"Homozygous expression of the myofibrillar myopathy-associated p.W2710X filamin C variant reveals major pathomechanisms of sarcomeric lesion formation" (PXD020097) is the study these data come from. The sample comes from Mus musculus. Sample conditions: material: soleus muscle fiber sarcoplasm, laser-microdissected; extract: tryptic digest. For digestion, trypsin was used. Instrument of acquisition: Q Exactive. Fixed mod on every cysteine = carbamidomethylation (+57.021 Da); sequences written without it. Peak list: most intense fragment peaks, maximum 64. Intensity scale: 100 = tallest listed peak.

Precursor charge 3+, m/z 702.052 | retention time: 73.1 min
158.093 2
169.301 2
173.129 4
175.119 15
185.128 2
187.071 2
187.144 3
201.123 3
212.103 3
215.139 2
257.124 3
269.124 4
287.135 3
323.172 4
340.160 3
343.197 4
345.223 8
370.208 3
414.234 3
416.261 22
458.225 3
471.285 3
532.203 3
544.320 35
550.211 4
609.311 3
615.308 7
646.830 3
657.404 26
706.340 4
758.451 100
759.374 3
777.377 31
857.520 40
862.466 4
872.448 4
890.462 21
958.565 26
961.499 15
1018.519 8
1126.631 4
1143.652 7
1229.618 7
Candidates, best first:
* KVDDFTALAGQTVTLQAAVR | 0.99
Modified residues: none
Share of listed intensity explained: 93%
Cleavages seen: 15 of 19
Protein: Titin (Ttn, A2ASS6)
Protein positions: 4817-4836
Species: Mus musculus
Observed mass: 2103.134 Da
Fragment annotation:
158.093 2 y1-NH3
169.301 2 unassigned
173.129 4 internal TV-CO
175.119 15 y1
185.128 2 internal AL
187.071 2 unassigned
187.144 3 internal TL-CO
201.123 3 internal TV
212.103 3 unassigned
215.139 2 internal TL
257.124 3 internal AGQ
269.124 4 internal GQT-H2O
287.135 3 internal GQT
323.172 4 unassigned
340.160 3 unassigned
343.197 4 b3
345.223 8 y3
370.208 3 internal LAGQ
414.234 3 internal TLQA
416.261 22 y4
458.225 3 b4
471.285 3 unassigned
532.203 3 unassigned
544.320 35 y5
550.211 4 unassigned
609.311 3 unassigned
615.308 7 b12-H2O²⁺
646.830 3 unassigned
657.404 26 y6
706.340 4 b6
758.451 100 y7
759.374 3 b7-H2O
777.377 31 b7
857.520 40 y8
862.466 4 a8
872.448 4 b8-H2O
890.462 21 b8
958.565 26 y9
961.499 15 b9
1018.519 8 b10
1126.631 4 unassigned
1143.652 7 y11
1229.618 7 b12-H2O